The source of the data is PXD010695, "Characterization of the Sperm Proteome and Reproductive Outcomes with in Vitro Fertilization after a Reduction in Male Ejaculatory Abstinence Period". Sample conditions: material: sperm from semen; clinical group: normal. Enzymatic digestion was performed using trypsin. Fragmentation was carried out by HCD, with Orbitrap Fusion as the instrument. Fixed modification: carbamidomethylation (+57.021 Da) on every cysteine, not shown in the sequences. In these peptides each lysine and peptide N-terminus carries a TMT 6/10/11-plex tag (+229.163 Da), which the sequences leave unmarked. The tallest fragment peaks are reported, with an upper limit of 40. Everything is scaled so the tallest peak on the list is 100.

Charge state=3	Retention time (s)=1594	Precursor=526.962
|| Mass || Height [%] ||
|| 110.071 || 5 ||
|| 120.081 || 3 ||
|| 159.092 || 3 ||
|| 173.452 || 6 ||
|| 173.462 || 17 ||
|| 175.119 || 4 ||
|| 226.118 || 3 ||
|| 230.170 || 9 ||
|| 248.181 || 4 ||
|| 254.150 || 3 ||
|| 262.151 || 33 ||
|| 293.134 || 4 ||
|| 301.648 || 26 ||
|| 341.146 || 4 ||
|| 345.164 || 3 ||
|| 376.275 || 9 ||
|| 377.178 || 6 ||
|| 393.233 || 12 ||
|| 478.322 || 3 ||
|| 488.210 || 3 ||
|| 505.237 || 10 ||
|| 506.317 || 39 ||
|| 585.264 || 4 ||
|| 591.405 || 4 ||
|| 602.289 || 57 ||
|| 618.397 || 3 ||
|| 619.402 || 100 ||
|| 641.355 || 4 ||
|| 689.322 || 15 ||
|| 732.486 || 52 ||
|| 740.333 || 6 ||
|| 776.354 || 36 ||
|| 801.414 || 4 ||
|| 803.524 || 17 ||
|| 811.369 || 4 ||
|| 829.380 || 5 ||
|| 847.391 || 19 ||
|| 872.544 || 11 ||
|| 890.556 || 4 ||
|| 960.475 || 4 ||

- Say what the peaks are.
  y1 (175.119), y2 (262.151), y3 (377.178), y4 (505.237), y5 (602.289), y5^2 (301.648), y6 (689.322), y6^2 (345.164), y7 (776.354), y8 (847.391), y9 (960.475), b1 (393.233), b2 (506.317), b3 (619.402), b4 (732.486), b5 (803.524), b6 (890.556), y4-NH3 (488.210), y5-NH3 (585.264), y5-NH3^2 (293.134), y8-H2O (829.380), b6-H2O (872.544), a2 (478.322), a3 (591.405), int PQ (226.118), int PQD (341.146), whole tag (230.170)

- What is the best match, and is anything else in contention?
  #1 YLLLASSPQDSR (0.99)